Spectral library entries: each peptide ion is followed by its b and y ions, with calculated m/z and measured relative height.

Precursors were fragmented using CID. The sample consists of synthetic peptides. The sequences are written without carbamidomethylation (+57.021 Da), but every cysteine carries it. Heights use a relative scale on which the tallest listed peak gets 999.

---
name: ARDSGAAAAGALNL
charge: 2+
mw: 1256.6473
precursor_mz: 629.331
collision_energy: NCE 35
mz_values: [1012.517,563.784,771.374,771.436,700.337,700.399,899.433,558.263,558.325,1030.516,506.762,450.220,487.226,487.287,246.145,828.396,828.457,228.146,359.229,414.702,430.204,430.266,343.172,915.489,1126.560,386.191,315.154]
intensity_values: [999,973,736,736,734,734,685,512,512,423,354,276,266,266,249,200,200,178,165,86,63,63,25,24,16,14,5]
ann: ["b12","b13++","b9","y9","b8","y8","b11","b6","y6","y12","b12++","b11++","b5","y5","y2","b10","y10","b2","y3","b10++","b4","y4","b3","y11","b13","b9++","b7++"]

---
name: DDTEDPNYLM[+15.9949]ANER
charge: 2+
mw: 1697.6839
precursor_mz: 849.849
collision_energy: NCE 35
mz_values: [1123.520,749.361,636.277,1238.547,950.337,576.178,489.242,1063.422,1210.457,562.264,734.822,912.424,619.777,418.204,787.274,1281.494,461.151,332.109,1026.467,1395.537,304.162,684.298,1524.579,1367.590,792.336,673.231,1468.637]
intensity_values: [999,453,394,366,299,285,234,225,154,145,145,137,106,93,82,61,56,47,40,38,37,36,25,20,20,14,1]
ann: ["y9","y6","y5","y10","b8","b5","y4","b9","b10","y9++","y12++","y7","y10++","y3","b7","b11","b4","b3","y8","b12","y2","y11++","b13","y11","y13++","b6","y12"]

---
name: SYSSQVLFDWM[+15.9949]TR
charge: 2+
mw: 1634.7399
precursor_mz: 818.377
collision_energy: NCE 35
mz_values: [871.377,984.461,724.308,1083.529,609.281,652.294,765.378,912.446,1027.473,423.202,693.330,1213.552,553.225,1360.588,1211.588,1298.620,1385.652,276.167,1461.635,338.135,649.814,251.103,606.298,774.861,425.167,436.192,542.268]
intensity_values: [999,972,744,341,293,244,204,204,163,126,102,75,62,55,55,48,43,41,30,29,21,14,14,12,11,6,3]
ann: ["y6","y7","y5","y8","y4","b6","b7","b8","b9","y3","y11++","b10","b5","b11","y9","y10","y11","y2","b12","b3","y10++","b2","y9++","y12++","b4","y6++","y8++"]

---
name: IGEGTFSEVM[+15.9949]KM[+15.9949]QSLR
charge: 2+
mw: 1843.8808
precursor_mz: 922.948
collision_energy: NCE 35
mz_values: [773.374,1240.602,1024.528,866.406,650.329,778.424,1153.570,837.895,503.294,1195.566,821.368,694.339,1387.671,779.350,1670.776,744.863,375.235,1067.471,1342.602,1470.660,620.805,577.289,692.325,605.293,735.834,288.203,512.768,458.225,357.177,1545.740,598.287,300.155,1488.719,1557.692,925.459,1731.804]
intensity_values: [999,814,642,627,557,537,436,372,311,301,262,253,244,215,206,187,181,136,121,114,88,84,81,77,65,61,59,55,52,43,37,28,28,27,23,9]
ann: ["y13++","y10","y8","y15++","y5","y6","y9","y14++","y4","b11","b8","y11++","y11","b14++","b15","y12++","y3","b10","b12","b13","y10++","y9++","b7","b6","b13++","y2","y8++","b5","b4","y13","b11++","b3","y12","b14","y7","y15"]

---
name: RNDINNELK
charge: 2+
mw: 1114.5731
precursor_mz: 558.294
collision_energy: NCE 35
mz_values: [856.391,969.475,386.178,260.197,730.409,727.348,428.699,613.305,499.262,959.479,617.325,364.178,503.282,845.436,271.151,389.239,485.241,250.135,480.243,365.708,423.222,252.145,309.166]
intensity_values: [999,475,307,280,252,175,151,129,112,38,38,37,32,29,28,27,11,6,3,2,1,1,1]
ann: ["b7","b8","b3","y2","y6","b6","b7++","b5","b4","y8","y5","b6++","y4","y7","b2","y3","b8++","b4++","y8++","y6++","y7++","y4++","y5++"]

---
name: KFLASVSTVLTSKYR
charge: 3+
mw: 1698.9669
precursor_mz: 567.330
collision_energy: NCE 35
mz_values: [786.443,712.909,654.357,767.441,656.367,553.309,933.540,1054.589,327.682,466.277,338.182,834.472,866.509,577.332,967.557,527.798,646.392,484.282,276.171,460.292,467.274,1046.625,389.255,277.158,763.435,547.324,233.642,733.424,681.903,574.340,1153.658,175.119,1240.690,523.816,1311.727,617.856,417.740,1147.672,1234.704,323.700,367.216,274.166,195.131,1362.799]
intensity_values: [999,381,267,222,201,107,77,68,54,50,50,45,44,33,27,27,27,26,25,24,23,21,20,18,18,17,14,13,10,10,8,7,7,7,7,5,5,4,4,4,3,3,1,1]
ann: ["y14++","y13++","y5","y6","y12++","y4","b9","y9","y5++","y3","y2","b8","y7","y10++","y8","y9++","b6","y8++","b2","b4","b9++","b10","b3","y4++","b14++","b5","y3++","b7","b13++","b11++","y10","y1","y11","b10++","y12","b12++","b8++","b11","b12","b6++","b7++","b5++","b3++","b13"]